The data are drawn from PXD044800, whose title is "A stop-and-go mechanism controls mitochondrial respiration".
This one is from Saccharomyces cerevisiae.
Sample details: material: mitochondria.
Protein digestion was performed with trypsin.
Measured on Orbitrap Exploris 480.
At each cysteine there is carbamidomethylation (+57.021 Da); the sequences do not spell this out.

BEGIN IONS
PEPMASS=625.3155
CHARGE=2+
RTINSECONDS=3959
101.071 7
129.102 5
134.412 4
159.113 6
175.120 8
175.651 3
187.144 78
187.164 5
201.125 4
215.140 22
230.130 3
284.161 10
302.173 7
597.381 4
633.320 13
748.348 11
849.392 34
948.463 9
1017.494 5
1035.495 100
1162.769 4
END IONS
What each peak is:
y1: 175.120
a2: 187.144
int IS: 201.125
b2: 215.140
b3-18: 284.161
b3: 302.173
y5: 633.320
y6: 748.348
y7: 849.392
y8: 948.463
y9-18: 1017.494
y9: 1035.495
Call: TISVTDTEVER, 99%
PTMs: none
Theoretical neutral mass: 1248.6198 Da
Precursor error: -2.6 ppm
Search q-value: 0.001
Protein: Cytochrome b-c1 complex subunit 1, mitochondrial (COR1, P07256)
Protein positions: 355-365
Peptide ends: one end was not made by the enzyme